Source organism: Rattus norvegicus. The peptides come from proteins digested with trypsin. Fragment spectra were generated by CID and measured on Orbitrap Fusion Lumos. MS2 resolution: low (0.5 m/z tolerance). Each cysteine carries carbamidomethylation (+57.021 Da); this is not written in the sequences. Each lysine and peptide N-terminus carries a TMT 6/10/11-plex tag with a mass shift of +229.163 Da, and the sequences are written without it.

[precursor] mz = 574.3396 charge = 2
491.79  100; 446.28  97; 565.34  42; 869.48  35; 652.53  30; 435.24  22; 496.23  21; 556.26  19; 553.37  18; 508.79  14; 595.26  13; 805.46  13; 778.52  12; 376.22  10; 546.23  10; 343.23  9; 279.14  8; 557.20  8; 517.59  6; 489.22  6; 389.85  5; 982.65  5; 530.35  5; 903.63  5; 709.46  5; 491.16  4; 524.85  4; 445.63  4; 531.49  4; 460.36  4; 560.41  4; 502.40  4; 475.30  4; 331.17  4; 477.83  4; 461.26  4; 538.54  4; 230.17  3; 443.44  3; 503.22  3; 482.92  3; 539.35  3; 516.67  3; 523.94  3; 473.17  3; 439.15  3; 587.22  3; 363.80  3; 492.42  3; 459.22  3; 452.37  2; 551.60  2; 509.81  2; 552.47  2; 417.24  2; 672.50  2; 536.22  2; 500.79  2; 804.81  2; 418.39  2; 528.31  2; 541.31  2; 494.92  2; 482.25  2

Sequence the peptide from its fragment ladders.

The 2+ precursor ion, m/z 574.3396, has neutral mass 1146.665 Da.

y ladder (C-terminus first), start = water + proton (19.018):
y2 279.14: +260.12 = a mass that would fit E + M, or F + L/I, or L/I + M(+15.99), or P + Y
y3 439.15: +160.01 = C(+57.02)
y4 496.23: +57.08 = G
y5 595.26: +99.03 = V
y7 805.46: +210.20 = a mass that would fit L/I + P
Last y ion to whole peptide (MH+): 342.21 = L/I with the terminal +229.16

Beginning at a proton (1.007), read the b ions from the N-terminus:
b1 343.23: +342.22 = L/I with the terminal +229.16
b3 553.37: +210.14 = a mass that would fit L/I + P
b4 652.53: +99.16 = V
b5 709.46: +56.93 = G
b6 869.48: +160.02 = C(+57.02)
b7 982.65: +113.17 = L/I
The whole peptide (MH+ - H2O) lies 147.01 above the last b ion, matching F

The steps fix L<210.14>VGCLF, where a mass stands for residues that they leave open. I and L are not distinguished.

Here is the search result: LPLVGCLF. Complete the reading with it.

210.14 = PL (calculated 210.137)
The peptide's calculated mass is 1146.667 Da.

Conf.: firm, 99%
Peak annotations: 279.14 = y2 +LF; 439.15 = y3 +C; 496.23 = y4 +G; 595.26 = y5 +V; 805.46 = y7 +PL; 343.23 = b1 +L; 553.37 = b3 +PL; 652.53 = b4 +V; 709.46 = b5 +G; 869.48 = b6 +C; 982.65 = b7 +L; 565.34 = p-H2O²⁺